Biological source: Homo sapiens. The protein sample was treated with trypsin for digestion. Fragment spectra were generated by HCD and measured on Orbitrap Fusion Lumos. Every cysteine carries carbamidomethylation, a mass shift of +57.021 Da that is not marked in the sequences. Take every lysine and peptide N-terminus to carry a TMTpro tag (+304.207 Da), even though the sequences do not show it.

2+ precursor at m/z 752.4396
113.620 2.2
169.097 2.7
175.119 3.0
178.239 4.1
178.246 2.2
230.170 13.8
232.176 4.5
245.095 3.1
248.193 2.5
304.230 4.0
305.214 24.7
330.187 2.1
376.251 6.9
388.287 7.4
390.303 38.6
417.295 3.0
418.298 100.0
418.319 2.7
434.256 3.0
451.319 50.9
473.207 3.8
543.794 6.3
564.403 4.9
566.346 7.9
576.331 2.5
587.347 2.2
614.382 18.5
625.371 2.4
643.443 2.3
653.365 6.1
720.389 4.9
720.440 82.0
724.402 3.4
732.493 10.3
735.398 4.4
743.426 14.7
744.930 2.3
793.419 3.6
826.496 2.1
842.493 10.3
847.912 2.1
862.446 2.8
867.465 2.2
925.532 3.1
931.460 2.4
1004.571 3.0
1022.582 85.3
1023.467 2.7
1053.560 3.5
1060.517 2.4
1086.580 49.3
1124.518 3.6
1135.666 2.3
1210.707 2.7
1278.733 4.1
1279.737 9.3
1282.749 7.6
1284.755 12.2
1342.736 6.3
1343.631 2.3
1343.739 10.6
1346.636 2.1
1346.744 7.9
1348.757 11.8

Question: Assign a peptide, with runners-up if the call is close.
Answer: IPM[+15.9949]VEYK (firm)

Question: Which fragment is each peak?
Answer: 245.10 internal PM[+15.9949], 305.21 whole tag, 390.30 a1, 418.30 b1, 451.32 y1, 473.21 internal PM[+15.9949]VE, 543.79 y6²⁺, 614.38 y2, 720.44 precursor-CH4SO²⁺, 743.43 y3, 826.50 b5-CH4SO, 842.49 y4, 925.53 y5-CH4SO, 1022.58 y6-CH4SO, 1053.56 b6, 1086.58 y6

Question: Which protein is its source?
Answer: Signal-induced proliferation-associated 1-like protein 2 (SIPA1L2, Q9P2F8), residues 1040 to 1046.